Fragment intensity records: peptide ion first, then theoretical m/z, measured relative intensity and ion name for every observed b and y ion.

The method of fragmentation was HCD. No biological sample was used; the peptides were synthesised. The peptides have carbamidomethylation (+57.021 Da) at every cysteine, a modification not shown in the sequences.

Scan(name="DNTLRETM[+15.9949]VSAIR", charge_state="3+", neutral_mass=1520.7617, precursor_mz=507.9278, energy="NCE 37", mz=[175.12, 230.08, 288.20, 331.12, 359.24, 446.27, 539.79, 545.34, 596.33, 600.31, 646.85, 692.38, 830.40, 977.44], relInt=[76, 24, 12, 3, 28, 100, 12, 56, 20, 7, 17, 4, 6, 7], assignment=["y1", "b2", "y2", "b3", "y3", "y4", "y9²⁺", "y5", "y10²⁺", "b5", "y11²⁺", "y6", "b7", "b8"])

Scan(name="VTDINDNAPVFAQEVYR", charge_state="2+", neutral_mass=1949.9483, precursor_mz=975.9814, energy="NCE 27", mz=[175.12, 201.12, 316.15, 338.18, 429.23, 437.25, 543.28, 554.79, 566.29, 590.31, 658.30, 694.35, 761.87, 765.39, 772.35, 818.41, 843.38, 875.92, 912.46, 926.45, 940.44, 1011.53, 1039.51, 1108.58, 1179.62, 1186.57, 1257.61, 1293.66, 1385.67, 1408.69, 1514.71, 1522.73, 1613.78, 1635.81, 1750.84], relInt=[5, 8, 24, 11, 6, 7, 5, 2, 9, 1, 5, 11, 1, 18, 4, 1, 15, 1, 21, 1, 1, 3, 1, 100, 18, 1, 1, 12, 1, 11, 1, 17, 1, 1, 1], assignment=["y1", "b2", "b3", "y2", "b4", "y3", "b5", "y9²⁺", "y4", "y10²⁺", "b6", "y5", "y13²⁺", "y6", "b7", "y14²⁺", "b8", "y15²⁺", "y7", "y16²⁺", "b9", "y8", "b10", "y9", "y10", "b11", "b12", "y11", "b13", "y12", "b14", "y13", "b15", "y14", "y15"])

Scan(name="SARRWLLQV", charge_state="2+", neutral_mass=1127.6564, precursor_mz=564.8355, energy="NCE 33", mz=[118.09, 159.08, 236.14, 246.14, 315.18, 329.18, 359.23, 385.72, 442.27, 471.28, 485.80, 506.30, 521.32, 658.39, 770.44, 814.49, 883.53], relInt=[16, 11, 13, 49, 21, 14, 12, 36, 67, 29, 9, 100, 7, 5, 4, 21, 10], assignment=["y1", "b2", "b4²⁺", "y2", "b3", "b5²⁺", "y3", "b6²⁺", "b7²⁺", "b4", "y7²⁺", "b8²⁺", "y8²⁺", "y5", "b6", "y6", "b7"])

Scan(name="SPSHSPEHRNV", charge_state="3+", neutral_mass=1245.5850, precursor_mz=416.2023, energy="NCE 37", mz=[185.09, 376.20, 388.23, 409.18, 488.24, 525.29, 531.76, 654.33, 751.38, 838.42, 1062.51], relInt=[33, 17, 21, 18, 5, 92, 5, 19, 100, 73, 5], assignment=["b2", "y6²⁺", "y3", "b4", "y8²⁺", "y4", "y9²⁺", "y5", "y6", "y7", "y9"])